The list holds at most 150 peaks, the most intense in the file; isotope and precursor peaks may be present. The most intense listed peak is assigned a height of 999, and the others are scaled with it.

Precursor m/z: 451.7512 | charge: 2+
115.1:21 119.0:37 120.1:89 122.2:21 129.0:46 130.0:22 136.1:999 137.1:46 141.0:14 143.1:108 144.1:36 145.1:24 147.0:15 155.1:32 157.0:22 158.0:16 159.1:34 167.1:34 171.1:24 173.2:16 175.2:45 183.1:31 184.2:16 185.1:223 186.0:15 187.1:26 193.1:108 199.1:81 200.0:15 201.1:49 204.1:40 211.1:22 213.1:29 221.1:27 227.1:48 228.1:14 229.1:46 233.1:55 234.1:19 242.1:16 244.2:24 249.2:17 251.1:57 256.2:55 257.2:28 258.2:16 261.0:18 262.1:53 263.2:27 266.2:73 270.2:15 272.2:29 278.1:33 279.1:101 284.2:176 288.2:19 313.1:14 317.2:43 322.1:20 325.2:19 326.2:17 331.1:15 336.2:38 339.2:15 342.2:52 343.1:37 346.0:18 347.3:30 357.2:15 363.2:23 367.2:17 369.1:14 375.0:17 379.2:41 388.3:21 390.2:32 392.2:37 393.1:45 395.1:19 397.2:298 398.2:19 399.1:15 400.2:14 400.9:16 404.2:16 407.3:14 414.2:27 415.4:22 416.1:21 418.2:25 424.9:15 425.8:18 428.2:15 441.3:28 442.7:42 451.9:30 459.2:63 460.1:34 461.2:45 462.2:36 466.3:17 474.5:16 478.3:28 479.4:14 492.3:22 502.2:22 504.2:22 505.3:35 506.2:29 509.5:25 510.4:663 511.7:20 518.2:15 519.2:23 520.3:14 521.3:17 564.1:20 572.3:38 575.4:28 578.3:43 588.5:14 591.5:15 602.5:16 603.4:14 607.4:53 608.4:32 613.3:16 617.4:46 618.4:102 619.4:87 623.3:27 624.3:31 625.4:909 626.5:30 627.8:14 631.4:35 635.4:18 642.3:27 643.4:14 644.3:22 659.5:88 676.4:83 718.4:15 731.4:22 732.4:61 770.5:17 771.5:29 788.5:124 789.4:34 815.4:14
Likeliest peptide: GGYDLLVR[Label:13C(6)15N(4)] (0.99)
Molecular formula: C34[13C]6H65N7[15N]4O12; Intensity explained: 46%; Bond coverage: 6 of 7; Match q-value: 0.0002; Protein match: Coatomer subunit gamma-2 (COPG2, Q9UBF2); Protein positions: 833-840; Residues whose order the peaks leave open: none
Explained peaks: 115.1 b2, 136.1 imm Y, 185.1 y1, 278.1 b3, 284.2 y2, 393.1 b4, 397.2 y3, 398.2 y3 13C, 510.4 y4, 625.4 y5, 626.5 y5 13C, 788.5 y6, 789.4 y6 13C

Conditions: This sample is of Homo sapiens origin. Conditions of this sample: strain: HEK293 Flp-In T-REx; material: whole cell lysate; medium: SILAC DMEM high glucose with 10% dialyzed FBS; time: 72 h after siRNA transfection; silac mix: TRABD siRNA versus non-targeting siRNA. Digestion enzyme: trypsin. How were the spectra acquired? On Orbitrap Ascend, using HCD. Fragments were measured at unit resolution, so match them within 0.5 m/z.